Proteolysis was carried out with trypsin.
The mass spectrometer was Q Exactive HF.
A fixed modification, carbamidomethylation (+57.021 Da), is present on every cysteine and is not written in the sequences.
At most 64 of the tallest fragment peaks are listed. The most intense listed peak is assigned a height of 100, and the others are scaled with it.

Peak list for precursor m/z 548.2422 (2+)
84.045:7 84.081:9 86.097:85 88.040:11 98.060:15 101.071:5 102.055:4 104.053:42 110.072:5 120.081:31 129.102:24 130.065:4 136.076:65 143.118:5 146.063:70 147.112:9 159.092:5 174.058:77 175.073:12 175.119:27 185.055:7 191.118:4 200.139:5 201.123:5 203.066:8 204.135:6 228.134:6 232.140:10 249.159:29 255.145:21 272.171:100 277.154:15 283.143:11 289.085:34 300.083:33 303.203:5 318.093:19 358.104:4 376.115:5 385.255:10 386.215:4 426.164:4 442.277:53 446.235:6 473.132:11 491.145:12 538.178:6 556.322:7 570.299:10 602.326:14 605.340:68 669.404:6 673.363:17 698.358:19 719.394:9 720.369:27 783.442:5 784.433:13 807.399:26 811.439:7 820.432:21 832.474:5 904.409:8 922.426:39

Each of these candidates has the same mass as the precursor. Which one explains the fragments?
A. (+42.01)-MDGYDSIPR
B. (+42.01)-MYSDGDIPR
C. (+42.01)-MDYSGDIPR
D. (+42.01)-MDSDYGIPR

D, (+42.01)-MDSDYGIPR.

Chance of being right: 0.99
Fragment matches:
y2 272.171
imm. L/I 86.097
b1 174.058
a1 146.063
y5 605.340
imm. Y 136.076
y4 442.277
imm. M 104.053
y8 922.426
b2 289.085
int. DSD-H2O 300.083
y6 720.369
y1 175.119
y7 807.399
y2-NH3 255.145
int. DSD 318.093
int. DS-CO 175.073
b4 491.145
imm. D 88.040
b4-H2O 473.132
y3 385.255
int. DS 203.066
y8-H2O 904.409
int. DS-H2O 185.055
b3 376.115
b3-H2O 358.104
Probably co-isolated: YLFAGVVDGR/2 at m/z 548.79, with y2 232.140, b2 277.154, y4 446.235, y6 602.326, y7 673.363, y8 820.432